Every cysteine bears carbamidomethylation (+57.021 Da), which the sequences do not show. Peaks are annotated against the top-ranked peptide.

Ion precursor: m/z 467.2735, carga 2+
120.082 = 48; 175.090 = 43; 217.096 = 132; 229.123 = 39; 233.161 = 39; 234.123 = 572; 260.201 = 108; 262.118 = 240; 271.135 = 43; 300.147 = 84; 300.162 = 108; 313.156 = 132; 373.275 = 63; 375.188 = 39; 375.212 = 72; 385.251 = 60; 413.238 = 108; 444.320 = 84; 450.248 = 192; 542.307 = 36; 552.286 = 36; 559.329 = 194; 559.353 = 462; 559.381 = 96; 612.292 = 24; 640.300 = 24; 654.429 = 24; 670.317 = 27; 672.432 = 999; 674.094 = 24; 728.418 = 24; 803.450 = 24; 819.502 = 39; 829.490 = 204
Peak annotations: y2 (260.201), y3 (373.275), y4 (444.320), y5 (559.353), y6 (672.432), y7 (819.502), b2 (262.118), y6-H2O (654.429), a2 (234.123), int. IDAI (413.238), F immonium (120.082)
Interpretation: NFIDAIIK (confidence 99%)
Modifications: none | Elemental formula: C44H72N10O12 | Error: -0.7 ppm | Backbone bonds with an ion: 6 of 7 | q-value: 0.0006 | From protein: Trigger factor (tig, P0A851) | Residues: 74-81 | Neutral mass: 932.532 Da | Order taken from the database: I7-K8

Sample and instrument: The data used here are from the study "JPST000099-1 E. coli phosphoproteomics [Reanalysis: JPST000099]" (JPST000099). The sample is from Escherichia coli. The protease used was trypsin. Mass spectrometer: TripleTOF 5600.